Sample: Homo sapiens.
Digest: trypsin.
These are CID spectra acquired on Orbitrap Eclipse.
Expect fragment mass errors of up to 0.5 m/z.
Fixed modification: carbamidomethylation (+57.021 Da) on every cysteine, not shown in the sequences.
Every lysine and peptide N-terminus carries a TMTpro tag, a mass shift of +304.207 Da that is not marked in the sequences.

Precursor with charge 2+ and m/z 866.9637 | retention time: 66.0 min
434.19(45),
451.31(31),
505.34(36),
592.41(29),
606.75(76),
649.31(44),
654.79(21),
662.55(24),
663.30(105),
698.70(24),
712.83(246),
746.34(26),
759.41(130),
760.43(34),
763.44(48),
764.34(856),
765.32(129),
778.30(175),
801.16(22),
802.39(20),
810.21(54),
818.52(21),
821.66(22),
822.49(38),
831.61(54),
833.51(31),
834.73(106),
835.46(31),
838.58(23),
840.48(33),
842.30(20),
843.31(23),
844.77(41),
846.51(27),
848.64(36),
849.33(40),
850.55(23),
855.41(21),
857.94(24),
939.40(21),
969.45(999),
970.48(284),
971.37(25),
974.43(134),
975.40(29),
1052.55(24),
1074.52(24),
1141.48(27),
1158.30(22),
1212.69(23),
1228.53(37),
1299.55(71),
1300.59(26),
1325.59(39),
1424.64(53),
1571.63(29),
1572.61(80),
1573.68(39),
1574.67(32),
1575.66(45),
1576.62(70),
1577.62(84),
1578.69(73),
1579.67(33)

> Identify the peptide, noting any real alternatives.
EASGDPIPSITWR [99%]

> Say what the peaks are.
969.45 (y8) | 764.34 (b5) | 970.48 (y8 isotope) | 974.43 (b7) | 759.41 (y6) | 765.32 (b5 isotope) | 1299.55 (y12) | 434.19 (b1) | 649.31 (b4) | 1228.53 (y11) | 505.34 (b2) | 760.43 (y6 isotope) | 975.40 (b7 isotope) | 592.41 (b3) | 1300.59 (y12 isotope) | 746.34 (b5-18) | 857.94 (prec-18^2) | 843.31 (b6-18) | 855.41 (y7-17)

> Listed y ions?
y6, y8, y11 and y12.

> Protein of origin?
Neural cell adhesion molecule 1 (NCAM1, P13591), residues 330 to 342.

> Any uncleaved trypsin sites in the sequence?
Count: 0.

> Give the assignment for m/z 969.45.
m/z 969.45 is labelled y8, which refers to the last 8 residues (PIPSITWR), charge 1+.